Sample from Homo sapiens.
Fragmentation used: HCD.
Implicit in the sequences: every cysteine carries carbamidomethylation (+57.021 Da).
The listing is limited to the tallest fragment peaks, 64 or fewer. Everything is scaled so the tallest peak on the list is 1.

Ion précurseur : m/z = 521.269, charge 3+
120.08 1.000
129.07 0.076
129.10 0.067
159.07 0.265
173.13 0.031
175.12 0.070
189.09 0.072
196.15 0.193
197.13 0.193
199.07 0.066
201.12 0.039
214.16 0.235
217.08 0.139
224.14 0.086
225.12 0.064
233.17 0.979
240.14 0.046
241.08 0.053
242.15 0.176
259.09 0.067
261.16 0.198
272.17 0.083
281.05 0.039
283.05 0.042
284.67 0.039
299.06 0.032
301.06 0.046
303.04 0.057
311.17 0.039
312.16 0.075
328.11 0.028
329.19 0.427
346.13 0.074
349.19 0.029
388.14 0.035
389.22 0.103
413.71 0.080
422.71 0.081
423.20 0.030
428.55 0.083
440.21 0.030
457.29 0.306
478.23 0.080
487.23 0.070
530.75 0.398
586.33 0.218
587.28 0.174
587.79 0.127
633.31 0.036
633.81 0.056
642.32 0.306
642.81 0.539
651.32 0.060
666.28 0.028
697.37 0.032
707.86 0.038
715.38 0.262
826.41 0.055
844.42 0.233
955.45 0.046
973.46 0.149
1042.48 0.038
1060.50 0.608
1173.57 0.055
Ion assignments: y1 at 175.12; y2 at 272.17; y3 at 329.19; y4 at 457.29; y5 at 586.33; y6 at 715.38; y7 at 844.42; y7^2 at 422.71; y8 at 973.46; y8^2 at 487.23; y9 at 1060.50; y9^2 at 530.75; y10 at 1173.57; y11^2 at 651.32; y12^2 at 707.86; b2 at 261.16; b3 at 389.22; y5-18^2 at 284.67; y6-18 at 697.37; y6-18^2 at 349.19; y7-18 at 826.41; y7-18^2 at 413.71; y8-18 at 955.45; y8-18^2 at 478.23; y9-18 at 1042.48; y11-18^2 at 642.32; y11-17^2 at 642.81; a2 at 233.17; int. IS-28 at 173.13; int. SE-28 at 189.09; int. SE-18 at 199.07; int. IS at 201.12; int. LQ-28 at 214.16; int. SE at 217.08; int. EE-18 at 241.08; int. LQ at 242.15; int. EE at 259.09; int. SEE-18 at 328.11; int. SEE at 346.13; int. EEE at 388.14; immonium F at 120.08
Putative peptide: FLQISEEEEKGPR
Match confidence: almost certain, 99%
Calculated monoisotopic mass: 1560.7784 Da; Backbone bonds with an ion: 12 of 12; Protein match: Prosaposin receptor GPR37 (GPR37, O15354); Species: Homo sapiens; Measured neutral mass: 1560.785 Da